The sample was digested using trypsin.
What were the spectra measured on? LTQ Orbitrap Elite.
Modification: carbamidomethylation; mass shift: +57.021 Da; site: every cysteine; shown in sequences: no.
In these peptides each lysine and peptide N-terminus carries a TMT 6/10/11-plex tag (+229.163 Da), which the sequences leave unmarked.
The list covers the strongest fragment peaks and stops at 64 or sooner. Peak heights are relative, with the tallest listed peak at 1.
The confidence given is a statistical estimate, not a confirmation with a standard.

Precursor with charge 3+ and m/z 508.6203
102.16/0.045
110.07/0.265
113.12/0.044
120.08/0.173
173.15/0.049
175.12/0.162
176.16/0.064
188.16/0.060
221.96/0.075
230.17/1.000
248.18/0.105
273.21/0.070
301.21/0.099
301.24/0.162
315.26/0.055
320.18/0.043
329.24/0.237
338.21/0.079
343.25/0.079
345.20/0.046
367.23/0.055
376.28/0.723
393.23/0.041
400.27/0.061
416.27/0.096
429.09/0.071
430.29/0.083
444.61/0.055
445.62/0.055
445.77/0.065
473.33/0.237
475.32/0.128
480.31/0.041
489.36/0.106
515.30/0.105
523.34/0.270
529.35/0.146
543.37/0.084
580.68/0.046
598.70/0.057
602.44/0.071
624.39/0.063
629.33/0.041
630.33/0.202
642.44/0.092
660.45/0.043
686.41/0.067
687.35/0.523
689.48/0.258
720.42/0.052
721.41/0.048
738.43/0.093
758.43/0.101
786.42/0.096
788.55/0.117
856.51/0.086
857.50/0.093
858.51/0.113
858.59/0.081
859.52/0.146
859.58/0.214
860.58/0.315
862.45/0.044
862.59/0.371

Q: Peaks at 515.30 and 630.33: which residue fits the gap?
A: Taking the difference yields 115.03, in agreement with aspartate (D), residue mass 115.03.

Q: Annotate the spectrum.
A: immonium F at 120.08, whole tag at 230.17, a1 at 273.21, b1 at 301.21, y1 at 376.28, b2 at 400.27, b3 at 515.30, y2 at 523.34, y3 at 624.39, b4 at 630.33, b5 at 687.35, y4-H2O at 720.42, y4-NH3 at 721.41, y4 at 738.43, a6 at 758.43, b6 at 786.42

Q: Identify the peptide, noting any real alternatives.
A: AVDDGVNTFK
ID confidence: secure